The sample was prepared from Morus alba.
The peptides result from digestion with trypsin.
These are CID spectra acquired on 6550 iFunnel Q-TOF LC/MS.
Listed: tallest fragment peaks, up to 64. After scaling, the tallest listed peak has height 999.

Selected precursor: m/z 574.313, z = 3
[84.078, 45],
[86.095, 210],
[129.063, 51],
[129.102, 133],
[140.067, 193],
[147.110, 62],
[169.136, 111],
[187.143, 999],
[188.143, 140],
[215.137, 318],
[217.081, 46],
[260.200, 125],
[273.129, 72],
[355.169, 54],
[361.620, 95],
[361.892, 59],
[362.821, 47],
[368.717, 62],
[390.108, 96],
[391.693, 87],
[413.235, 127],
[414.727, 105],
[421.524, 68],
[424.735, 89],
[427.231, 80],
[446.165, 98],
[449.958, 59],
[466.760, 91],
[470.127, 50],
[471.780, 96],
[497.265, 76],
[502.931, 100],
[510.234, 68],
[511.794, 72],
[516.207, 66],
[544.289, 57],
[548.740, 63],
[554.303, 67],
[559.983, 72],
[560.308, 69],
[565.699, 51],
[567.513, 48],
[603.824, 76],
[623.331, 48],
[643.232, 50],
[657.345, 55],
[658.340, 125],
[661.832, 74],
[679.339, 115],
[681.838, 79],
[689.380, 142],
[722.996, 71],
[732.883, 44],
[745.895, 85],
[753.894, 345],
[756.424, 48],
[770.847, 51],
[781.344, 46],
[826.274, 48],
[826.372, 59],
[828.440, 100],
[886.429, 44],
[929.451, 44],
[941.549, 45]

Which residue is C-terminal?
K, lysine.

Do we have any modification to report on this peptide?
Yes; carbamylation on K4.

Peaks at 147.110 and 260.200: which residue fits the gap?
Observed 113.090, residue mass 113.084, matched to leucine or isoleucine (L/I).

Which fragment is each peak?
  187.143 a2
  753.894 y12++
  215.137 b2
  86.095 imm L/I
  689.380 y11++
  129.102 y1-H2O
  260.200 y2
  414.727 y7++
  828.440 y7
  502.931 y12+++
  681.838 b11++
  497.265 b4-H2O
  603.824 y10++
  147.110 y1
  941.549 y8

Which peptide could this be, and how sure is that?
1) TIEK(+43.01)QHIPEDQVLK [90%]